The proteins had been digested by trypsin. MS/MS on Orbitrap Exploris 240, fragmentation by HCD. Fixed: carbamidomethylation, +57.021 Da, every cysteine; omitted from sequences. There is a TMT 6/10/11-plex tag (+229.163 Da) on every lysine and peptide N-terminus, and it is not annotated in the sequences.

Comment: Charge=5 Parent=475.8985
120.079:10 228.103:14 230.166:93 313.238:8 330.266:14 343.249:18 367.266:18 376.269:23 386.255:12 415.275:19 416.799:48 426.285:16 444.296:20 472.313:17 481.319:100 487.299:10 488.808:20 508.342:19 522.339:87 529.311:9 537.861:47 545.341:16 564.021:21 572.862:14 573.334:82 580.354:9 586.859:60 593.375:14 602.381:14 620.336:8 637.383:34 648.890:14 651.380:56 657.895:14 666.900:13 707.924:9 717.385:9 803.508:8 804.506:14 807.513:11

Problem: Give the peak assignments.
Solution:
* 376.269 = y1+ +K
* 367.266 = y2++ +K
* 416.799 = y3++ +V
* 481.319 = y4++ +E
* 537.861 = y5++ +I
* 602.381 = y6++ +E
* 666.900 = y7++ +E
* 564.021 = y8+++ +K
* 343.249 = b1+ +I
* 444.296 = b2+ +T
* 573.334 = b3+ +E
* 522.339 = b5++ +LK
* 586.859 = b6++ +E
* 651.380 = b7++ +E
* 707.924 = b8++ +I
* 472.313 = y4-H2O++
* 593.375 = y6-H2O++
* 657.895 = y7-H2O++
* 426.285 = b2-H2O+
* 545.341 = a3+
* 487.299 = int(KE)
* 230.166 = whole tag

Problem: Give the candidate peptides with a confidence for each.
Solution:
#1 ITELKEEIEVKK [confident]

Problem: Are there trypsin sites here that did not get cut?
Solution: Yes, 2; the enzyme did not cut after K5 and K11.